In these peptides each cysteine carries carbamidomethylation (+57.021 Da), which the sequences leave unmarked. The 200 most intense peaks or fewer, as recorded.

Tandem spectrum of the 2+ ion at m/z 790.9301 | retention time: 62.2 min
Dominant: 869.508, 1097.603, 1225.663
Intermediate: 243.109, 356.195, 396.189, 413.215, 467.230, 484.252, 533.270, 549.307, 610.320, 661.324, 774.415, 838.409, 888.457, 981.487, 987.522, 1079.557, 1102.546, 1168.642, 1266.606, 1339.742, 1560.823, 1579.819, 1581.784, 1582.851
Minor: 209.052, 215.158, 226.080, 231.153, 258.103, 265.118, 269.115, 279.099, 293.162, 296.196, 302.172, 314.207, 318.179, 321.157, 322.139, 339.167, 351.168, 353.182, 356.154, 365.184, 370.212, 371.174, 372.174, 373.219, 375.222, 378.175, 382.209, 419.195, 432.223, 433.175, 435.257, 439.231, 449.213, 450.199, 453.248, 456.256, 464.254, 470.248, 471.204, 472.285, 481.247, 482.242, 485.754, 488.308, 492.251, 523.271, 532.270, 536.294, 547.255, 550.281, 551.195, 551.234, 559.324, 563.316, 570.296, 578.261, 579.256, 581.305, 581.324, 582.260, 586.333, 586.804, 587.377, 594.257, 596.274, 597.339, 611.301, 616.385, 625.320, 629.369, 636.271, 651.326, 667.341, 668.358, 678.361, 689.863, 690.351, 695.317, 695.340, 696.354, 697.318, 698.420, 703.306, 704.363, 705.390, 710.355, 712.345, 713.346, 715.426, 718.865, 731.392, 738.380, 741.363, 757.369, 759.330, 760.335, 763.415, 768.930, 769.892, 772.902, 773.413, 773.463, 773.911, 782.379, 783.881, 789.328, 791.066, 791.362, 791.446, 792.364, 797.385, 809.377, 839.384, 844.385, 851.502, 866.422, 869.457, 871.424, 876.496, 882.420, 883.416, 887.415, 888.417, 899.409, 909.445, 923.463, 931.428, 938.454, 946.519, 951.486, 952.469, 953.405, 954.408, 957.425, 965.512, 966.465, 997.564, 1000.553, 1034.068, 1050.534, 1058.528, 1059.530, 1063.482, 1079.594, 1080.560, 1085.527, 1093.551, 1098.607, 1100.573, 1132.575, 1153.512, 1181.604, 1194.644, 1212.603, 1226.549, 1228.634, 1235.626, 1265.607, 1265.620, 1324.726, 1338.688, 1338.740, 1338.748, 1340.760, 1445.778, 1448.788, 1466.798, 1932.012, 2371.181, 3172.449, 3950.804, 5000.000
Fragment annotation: 375.222 y3; 488.308 y4; 587.377 y5; 869.508 y8; 435.257 y8^2; 1000.553 y9; 1097.603 y10; 549.307 y10^2; 1168.642 y11; 1225.663 y12; 1338.748 y13; 1466.798 y14; 243.109 b2; 356.195 b3; 413.215 b4; 484.252 b5; 581.305 b6; 712.345 b7; 866.422 b9; 1093.551 b11; 851.502 y8-18; 1079.594 y10-18; 1448.788 y14-18; 226.080 b2-17; 339.167 b3-17; 396.189 b4-17; 467.230 b5-17; 695.317 b7-17; 456.256 a5; 370.212 internal QIGA; 382.209 internal PGQV; 610.320 internal PGQVLD; 713.346 b7 iso1; 1098.607 y10 iso1
Proposed peptide: NQIGAPMPGQVLDIK, probability 0.50 / NQLGAPMPGQVLDIK, probability 0.50
Probable co-eluting peptide: FGLYDVNLQTQER, 2+, precursor 791.90. Ions: 318.179 b3; 432.223 y3; 481.247 b4; 533.270 y4; 596.274 b5; 661.324 y5; 695.340 b6; 774.415 y6; 888.457 y7; 987.522 y8; 1050.534 b9; 1102.546 y9; 1265.620 y10

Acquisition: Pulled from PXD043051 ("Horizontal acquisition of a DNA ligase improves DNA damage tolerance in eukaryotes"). This one is from Adineta vaga. Conditions of this sample: material: whole animal soluble protein extract. Digested with trypsin. Analysis was carried out on timsTOF Pro.